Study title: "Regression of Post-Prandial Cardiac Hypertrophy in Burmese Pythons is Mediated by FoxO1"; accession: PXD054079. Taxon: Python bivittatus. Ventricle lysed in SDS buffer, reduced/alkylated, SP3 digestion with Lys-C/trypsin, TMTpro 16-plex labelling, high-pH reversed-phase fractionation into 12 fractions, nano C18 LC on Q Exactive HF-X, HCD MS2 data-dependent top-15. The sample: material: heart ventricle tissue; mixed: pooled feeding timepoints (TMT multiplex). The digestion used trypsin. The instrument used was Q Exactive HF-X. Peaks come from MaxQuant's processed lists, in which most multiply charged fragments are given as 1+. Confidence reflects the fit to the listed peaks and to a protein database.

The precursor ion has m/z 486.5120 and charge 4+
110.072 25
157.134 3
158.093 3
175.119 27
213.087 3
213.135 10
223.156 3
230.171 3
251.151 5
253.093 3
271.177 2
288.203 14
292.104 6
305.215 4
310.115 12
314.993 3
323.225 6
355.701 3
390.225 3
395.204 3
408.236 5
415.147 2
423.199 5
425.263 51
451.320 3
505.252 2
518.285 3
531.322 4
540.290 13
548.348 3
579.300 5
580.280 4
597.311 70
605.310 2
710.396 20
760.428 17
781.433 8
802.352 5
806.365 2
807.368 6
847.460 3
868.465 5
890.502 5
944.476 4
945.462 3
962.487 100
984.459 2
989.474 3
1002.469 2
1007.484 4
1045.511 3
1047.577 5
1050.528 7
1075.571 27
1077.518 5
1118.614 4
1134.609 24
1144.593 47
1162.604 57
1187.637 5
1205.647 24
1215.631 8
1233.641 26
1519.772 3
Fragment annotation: 175.119 is y1, 288.203 is y2, 425.263 is y3, 213.135 is y3^2, 540.290 is y4, 597.311 is y5, 710.396 is y6, 355.701 is y6^2, 781.433 is y7, 868.465 is y8, 395.204 is y11^3, 548.348 is b2, 760.428 is b4, 847.460 is b5, 962.487 is b6, 1075.571 is b7, 1162.604 is b8, 1233.641 is b9, 158.093 is y1-NH3, 271.177 is y2-NH3, 408.236 is y3-NH3, 580.280 is y5-NH3, 531.322 is b2-NH3, 944.476 is b6-H2O, 945.462 is b6-NH3, 1144.593 is b8-H2O, 1215.631 is b9-H2O, 1047.577 is a7, 1134.609 is a8, 1205.647 is a9, 213.087 is PD internal, 223.156 is HL-CO internal, 251.151 is HL internal, 253.093 is N[Deamidated]H internal, 310.115 is GN[Deamidated]H internal, 415.147 is PDSD internal, 423.199 is LGN[Deamidated]H internal, 110.072 is imm H, 305.215 is cleaved tag
Call: [TMTpro]-SRPDSDLSALGN[Deamidated]HLR
Assignment confidence: secure, 99%
Modified residues: a TMTpro tag on the N-terminus and deamidation on N12; Molecular formula: C75[13C]7H136N24[15N]2O28; Matched intensity: 87%; Bonds covered: 12 of 14; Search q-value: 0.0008; From protein: Popeye domain-containing protein 2 isoform X2 (POPDC2, A0A9F2R448); Residues: 319-333; Organism: Python bivittatus; Observed mass: 1942.019 Da